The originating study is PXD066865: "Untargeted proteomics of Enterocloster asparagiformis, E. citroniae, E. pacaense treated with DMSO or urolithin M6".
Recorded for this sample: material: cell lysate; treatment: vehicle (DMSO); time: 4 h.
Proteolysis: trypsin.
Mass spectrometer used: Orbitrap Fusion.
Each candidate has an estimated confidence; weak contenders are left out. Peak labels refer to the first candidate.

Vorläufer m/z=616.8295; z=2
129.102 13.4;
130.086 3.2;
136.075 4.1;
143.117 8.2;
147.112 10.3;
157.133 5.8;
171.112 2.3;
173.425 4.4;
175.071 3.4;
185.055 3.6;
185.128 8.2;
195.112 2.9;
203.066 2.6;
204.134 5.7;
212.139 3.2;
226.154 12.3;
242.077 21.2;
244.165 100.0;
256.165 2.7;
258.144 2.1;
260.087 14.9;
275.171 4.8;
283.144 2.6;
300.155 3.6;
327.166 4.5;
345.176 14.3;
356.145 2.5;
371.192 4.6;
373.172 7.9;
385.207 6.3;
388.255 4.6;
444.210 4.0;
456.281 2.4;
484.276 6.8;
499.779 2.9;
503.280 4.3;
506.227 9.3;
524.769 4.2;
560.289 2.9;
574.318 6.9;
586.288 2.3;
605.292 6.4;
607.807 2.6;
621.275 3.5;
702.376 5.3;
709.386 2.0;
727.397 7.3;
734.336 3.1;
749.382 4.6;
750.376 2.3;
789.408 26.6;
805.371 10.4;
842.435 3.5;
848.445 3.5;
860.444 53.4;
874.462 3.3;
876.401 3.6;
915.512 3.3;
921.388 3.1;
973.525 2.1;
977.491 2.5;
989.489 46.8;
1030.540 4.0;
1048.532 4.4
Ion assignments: 129.102 y1-H2O, 130.086 y1-NH3, 147.112 y1, 157.133 a2, 185.128 b2, 226.154 y2-H2O, 244.165 y2, 256.165 b3, 300.155 internal AEV, 371.192 internal AAEV, 385.207 b4, 456.281 a5, 484.276 b5, 524.769 y9²⁺, 560.289 y10²⁺, 709.386 b7-H2O, 727.397 b7, 749.382 y6, 848.445 y7, 874.462 b8, 977.491 y8, 989.489 b9, 1048.532 y9
Candidates:
* LAAEVKDFDPK (confidence 99%)
Modifications: none
Chemical formula: C56H89N13O18
Bonds covered: 9 of 10
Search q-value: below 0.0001
Protein's organism: [Clostridium] asparagiforme
Likely co-fragmented peptide: DSGIASQADLAGK/2 at m/z 616.81, with 203.066 b2, 204.134 y2, 260.087 b3, 275.171 y3, 373.172 b4, 388.255 y4, 444.210 b5, 503.280 y5, 574.318 y6, 702.376 y7, 789.408 y8, 860.444 y9, 973.525 y10